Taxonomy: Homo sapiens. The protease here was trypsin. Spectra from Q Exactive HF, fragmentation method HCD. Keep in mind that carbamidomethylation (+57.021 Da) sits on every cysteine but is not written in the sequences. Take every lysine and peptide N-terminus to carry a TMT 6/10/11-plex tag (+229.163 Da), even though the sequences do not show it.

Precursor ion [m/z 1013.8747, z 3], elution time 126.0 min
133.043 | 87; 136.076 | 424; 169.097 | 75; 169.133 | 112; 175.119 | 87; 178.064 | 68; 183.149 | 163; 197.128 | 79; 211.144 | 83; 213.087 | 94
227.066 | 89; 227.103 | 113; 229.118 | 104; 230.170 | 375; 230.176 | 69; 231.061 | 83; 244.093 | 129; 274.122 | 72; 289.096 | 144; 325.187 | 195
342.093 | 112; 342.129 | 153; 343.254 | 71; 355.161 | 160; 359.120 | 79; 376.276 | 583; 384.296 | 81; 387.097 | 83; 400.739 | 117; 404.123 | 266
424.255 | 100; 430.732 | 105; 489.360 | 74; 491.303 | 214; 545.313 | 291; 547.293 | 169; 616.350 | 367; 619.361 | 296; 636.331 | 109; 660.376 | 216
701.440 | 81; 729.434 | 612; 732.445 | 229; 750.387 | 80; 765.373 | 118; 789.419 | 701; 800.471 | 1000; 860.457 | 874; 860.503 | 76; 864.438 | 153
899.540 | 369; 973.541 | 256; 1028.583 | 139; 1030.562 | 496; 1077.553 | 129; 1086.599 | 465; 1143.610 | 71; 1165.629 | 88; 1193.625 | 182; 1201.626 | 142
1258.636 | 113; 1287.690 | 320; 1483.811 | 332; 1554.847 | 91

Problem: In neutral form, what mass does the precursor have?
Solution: A neutral mass of 3038.602 Da follows from (m/z − 1.00728) × 3.

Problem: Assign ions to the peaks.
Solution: 175.119 -> y1 +R, 636.331 -> y6, 765.373 -> y7 +E, 864.438 -> y8 +V, 1077.553 -> y10 +NV, 1287.690 -> y12 +PL, 1483.811 -> y14 +PV, 1554.847 -> y15 +A, 343.254 -> b1 +L, 545.313 -> b3 +SD, 616.350 -> b4 +A, 729.434 -> b5 +L, 800.471 -> b6 +A, 899.540 -> b7 +V, 1028.583 -> b8 +E, 1143.610 -> b9 +D, 1258.636 -> b10 +D, 701.440 -> a5, 325.187 -> int PLN, 359.120 -> int DDQ, 424.255 -> int VPLN, 230.170 -> whole tag

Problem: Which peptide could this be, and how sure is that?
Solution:
* LSDALAVEDDQVAPVPLNVVETSSSVR (confident, 99%)

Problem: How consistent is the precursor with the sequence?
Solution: Against the calculated m/z of 1013.8731, the error is +1.6 ppm.

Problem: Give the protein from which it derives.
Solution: Kinectin (KTN1, Q86UP2), residues 86 to 112.

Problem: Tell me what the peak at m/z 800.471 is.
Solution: m/z 800.471 is identified as b6, representing the first 6 residues (LSDALA), charge 1+.